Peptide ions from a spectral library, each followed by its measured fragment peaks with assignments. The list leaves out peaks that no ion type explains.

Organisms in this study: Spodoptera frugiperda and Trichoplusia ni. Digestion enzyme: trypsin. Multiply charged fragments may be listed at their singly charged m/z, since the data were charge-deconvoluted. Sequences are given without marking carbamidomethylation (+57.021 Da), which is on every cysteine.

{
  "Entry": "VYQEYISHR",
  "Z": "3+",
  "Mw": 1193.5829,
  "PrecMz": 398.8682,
  "peakList": [[110.072, 288, "imm. H"], [136.076, 1000, "imm. Y"], [158.093, 154, "y1-NH3"], [175.119, 404, "y1"], [225.099, 42, "SH internal"], [235.144, 171, "a2"], [240.098, 48, "QE-H2O internal"], [258.109, 52, "QE internal"], [292.130, 81, "YQ internal"], [312.178, 76, "y2"], [338.179, 32, "y5²⁺"], [421.172, 46, "YQE internal"], [512.295, 150, "y4"], [675.357, 198, "y5"], [786.386, 32, "y6-H2O"], [804.400, 187, "y6"], [914.443, 173, "y7-H2O"], [915.431, 49, "y7-NH3"]]
}
Reliability: 99%